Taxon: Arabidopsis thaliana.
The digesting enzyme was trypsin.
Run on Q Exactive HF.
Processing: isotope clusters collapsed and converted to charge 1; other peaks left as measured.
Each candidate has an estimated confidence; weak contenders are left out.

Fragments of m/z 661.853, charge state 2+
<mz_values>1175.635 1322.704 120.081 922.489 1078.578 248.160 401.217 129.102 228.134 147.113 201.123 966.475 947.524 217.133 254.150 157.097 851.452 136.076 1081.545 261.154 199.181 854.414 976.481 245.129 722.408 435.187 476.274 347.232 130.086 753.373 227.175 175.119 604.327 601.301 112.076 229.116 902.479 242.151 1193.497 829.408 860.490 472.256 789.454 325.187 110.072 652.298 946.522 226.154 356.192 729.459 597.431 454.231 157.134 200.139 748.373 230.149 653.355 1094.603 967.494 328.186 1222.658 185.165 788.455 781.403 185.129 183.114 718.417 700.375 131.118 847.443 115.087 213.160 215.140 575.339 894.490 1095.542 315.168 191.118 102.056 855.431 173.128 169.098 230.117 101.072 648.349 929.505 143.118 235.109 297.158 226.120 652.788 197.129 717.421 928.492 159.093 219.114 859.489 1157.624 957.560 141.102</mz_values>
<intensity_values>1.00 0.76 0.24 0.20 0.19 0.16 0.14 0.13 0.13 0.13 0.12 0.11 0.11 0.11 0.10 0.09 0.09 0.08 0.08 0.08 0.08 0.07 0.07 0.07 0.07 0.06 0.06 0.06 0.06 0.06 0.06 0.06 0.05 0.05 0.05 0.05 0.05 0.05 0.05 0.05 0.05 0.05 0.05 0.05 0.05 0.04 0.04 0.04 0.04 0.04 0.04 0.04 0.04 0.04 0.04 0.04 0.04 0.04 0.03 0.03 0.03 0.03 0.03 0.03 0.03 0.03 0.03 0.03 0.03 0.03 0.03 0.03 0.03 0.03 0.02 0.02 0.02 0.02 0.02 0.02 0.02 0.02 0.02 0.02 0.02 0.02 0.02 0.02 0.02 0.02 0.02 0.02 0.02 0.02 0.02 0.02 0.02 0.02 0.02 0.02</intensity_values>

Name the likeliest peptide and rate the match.
FPK(fo)AEFVEVTK (confidence 90%)

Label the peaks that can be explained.
y10: 1175.635
p: 1322.704
immonium F: 120.081
y8: 922.489
y9: 1078.578
y2: 248.160
b3: 401.217
y1-H2O: 129.102
internal K(fo)A: 228.134
y1: 147.113
internal VT: 201.123
a2: 217.133
internal PK(fo): 254.150
y7: 851.452
b8: 976.481
b2: 245.129
y6: 722.408
y4: 476.274
y3: 347.232
y1-NH3: 130.086
b5: 601.301
internal VE: 229.116
b4: 472.256
internal PK(fo)A: 325.187
internal PK(fo)-CO: 226.154
internal PK(fo)AE: 454.231
internal K(fo)A-CO: 200.139
b6: 748.373
y2-H2O: 230.149
internal VEV: 328.186
internal VT-H2O: 183.114
b7: 847.443
y5: 575.339
immonium E: 102.056
internal VT-CO: 173.128
y10-H2O: 1157.624

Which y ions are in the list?
y1, y2, y3, y4, y5, y6, y7, y8, y9 and y10.

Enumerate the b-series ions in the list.
b2, b3, b4, b5, b6, b7 and b8.

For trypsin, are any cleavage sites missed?
It has none.